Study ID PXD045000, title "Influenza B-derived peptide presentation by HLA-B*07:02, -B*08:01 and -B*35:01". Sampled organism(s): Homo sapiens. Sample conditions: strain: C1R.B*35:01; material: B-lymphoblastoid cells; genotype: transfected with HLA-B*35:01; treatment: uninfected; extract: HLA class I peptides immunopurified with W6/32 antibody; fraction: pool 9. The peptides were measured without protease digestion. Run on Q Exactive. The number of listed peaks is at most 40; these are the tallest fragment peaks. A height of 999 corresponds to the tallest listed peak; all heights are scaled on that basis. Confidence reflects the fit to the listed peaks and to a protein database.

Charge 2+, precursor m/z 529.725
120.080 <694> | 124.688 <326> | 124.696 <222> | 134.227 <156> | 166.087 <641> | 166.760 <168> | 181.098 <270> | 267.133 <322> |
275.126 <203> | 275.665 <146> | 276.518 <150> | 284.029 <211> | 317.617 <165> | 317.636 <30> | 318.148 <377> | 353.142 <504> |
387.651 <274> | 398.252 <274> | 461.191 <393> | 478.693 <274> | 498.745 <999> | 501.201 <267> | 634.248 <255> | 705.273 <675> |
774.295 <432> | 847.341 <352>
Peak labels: 120.08 [imm. F] | 166.09 [y1] | 181.10 [b2-64] | 267.13 [y2] | 275.13 [int HH] | 353.14 [b6(2+)] | 387.65 [b7-18(2+)] | 461.19 [int HHDA] | 501.20 [b4-18] | 634.25 [b5] | 705.27 [b6] | 774.30 [b7-18]
Call: M[Oxidation]PHHDASTF (almost certain, 98%)
Modifications: oxidation on M1
Chemical formula: C45H63N13O15S
Monoisotopic mass: 1057.4287 Da
Backbone bonds with an ion: 4 of 8
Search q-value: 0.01
Observed mass: 1057.435 Da
Stretches of unproven order: M1-D5